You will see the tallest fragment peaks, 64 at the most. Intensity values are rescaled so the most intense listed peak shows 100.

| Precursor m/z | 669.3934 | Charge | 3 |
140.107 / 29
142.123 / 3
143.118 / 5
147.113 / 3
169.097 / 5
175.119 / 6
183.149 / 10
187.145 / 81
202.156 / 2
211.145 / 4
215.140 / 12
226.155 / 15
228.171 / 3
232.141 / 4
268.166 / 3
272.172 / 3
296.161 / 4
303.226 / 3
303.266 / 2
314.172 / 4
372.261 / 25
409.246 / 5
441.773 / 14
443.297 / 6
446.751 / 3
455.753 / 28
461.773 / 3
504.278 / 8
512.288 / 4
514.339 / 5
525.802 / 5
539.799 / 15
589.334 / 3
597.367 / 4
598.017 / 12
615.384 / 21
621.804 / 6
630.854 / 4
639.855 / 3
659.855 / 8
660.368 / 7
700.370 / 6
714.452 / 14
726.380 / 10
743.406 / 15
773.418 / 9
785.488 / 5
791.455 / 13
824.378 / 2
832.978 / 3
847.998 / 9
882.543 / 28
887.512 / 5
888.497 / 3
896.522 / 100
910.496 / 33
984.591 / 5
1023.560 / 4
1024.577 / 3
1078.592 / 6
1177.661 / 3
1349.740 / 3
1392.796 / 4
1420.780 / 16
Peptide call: TIPITREEK[+56.0262]PAVTAAPKK, probability 90%
Formula: C90H156N24O27; Intensity explained: 60%; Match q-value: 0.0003
Labelled peaks: 147.113 -> y1 +K | 372.261 -> y3 +PK | 443.297 -> y4 +A | 514.339 -> y5 +A | 615.384 -> y6 +T | 714.452 -> y7 +V | 785.488 -> y8 +A | 882.543 -> y9 +P | 441.773 -> y9++ | 791.455 -> y14++ | 847.998 -> y15++ +I | 896.522 -> y16++ +P | 598.017 -> y16+++ | 215.140 -> b2 +TI | 597.367 -> y6-H2O | 887.512 -> y16-H2O++ | 187.145 -> a2 | 169.097 -> PA internal | 183.149 -> IP-CO internal | 211.145 -> IP internal | 226.155 -> PK internal | 268.166 -> PAV internal | 296.161 -> EK[+56.0262]-H2O internal | 314.172 -> EK[+56.0262] internal | 726.380 -> PITREE internal

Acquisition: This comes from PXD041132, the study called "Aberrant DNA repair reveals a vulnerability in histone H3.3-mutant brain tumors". organism=Homo sapiens. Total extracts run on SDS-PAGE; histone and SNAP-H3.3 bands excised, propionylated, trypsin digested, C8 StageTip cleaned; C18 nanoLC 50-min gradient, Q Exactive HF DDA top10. Sample conditions: strain: U2OS; material: cells (histone gel bands from total extract). enzyme=trypsin. Precursors were fragmented using HCD; instrument: Q Exactive HF.